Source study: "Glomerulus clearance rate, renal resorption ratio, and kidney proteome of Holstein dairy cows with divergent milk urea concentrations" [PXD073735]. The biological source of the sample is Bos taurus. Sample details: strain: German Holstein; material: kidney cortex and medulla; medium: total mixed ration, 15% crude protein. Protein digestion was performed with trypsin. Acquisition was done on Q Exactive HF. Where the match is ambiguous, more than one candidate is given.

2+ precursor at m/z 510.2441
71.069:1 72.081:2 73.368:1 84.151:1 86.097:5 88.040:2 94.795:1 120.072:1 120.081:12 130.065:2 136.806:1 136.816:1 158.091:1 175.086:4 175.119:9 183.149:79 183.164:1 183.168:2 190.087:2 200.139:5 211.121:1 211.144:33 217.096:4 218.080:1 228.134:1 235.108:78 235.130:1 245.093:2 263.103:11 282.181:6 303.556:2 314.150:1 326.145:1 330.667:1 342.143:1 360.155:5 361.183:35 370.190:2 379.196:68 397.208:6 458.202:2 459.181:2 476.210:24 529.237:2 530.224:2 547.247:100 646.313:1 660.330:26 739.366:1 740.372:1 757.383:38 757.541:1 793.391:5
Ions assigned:
- y1 +R, 175.12
- y3 +GE, 361.18
- y4 +N[Deamidated], 476.21
- y5 +A, 547.25
- y6 +I, 660.33
- y6 2+, 330.67
- y7 +P, 757.38
- y7 2+, 379.20
- b2 +DF, 263.10
- b3 +P, 360.16
- y1-NH3, 158.09
- y4-H2O, 458.20
- y4-NH3, 459.18
- y5-H2O, 529.24
- y5-NH3, 530.22
- y7-H2O, 739.37
- y7-H2O 2+, 370.19
- b2-H2O, 245.09
- b3-H2O, 342.14
- a1, 88.04
- a2, 235.11
- PI-CO internal, 183.15
- PI internal, 211.14
- PIA internal, 282.18
- PIAN[Deamidated] internal, 397.21
- immonium L/I, 86.10
- immonium F, 120.08
Leading candidate: DFPIAN[Deamidated]GER [secure]
Monoisotopic mass: 1018.4720 Da
Precursor mass error: +1.6 ppm
Matched intensity: 92%
Backbone bonds with an ion: 6 of 8
Protein match: Carbonic anhydrase 2 (CA2, P00921)
Residues: 19-27
Measured neutral mass: 1018.474 Da
Order not fixed by the main ion series: D1-F2, G7-E8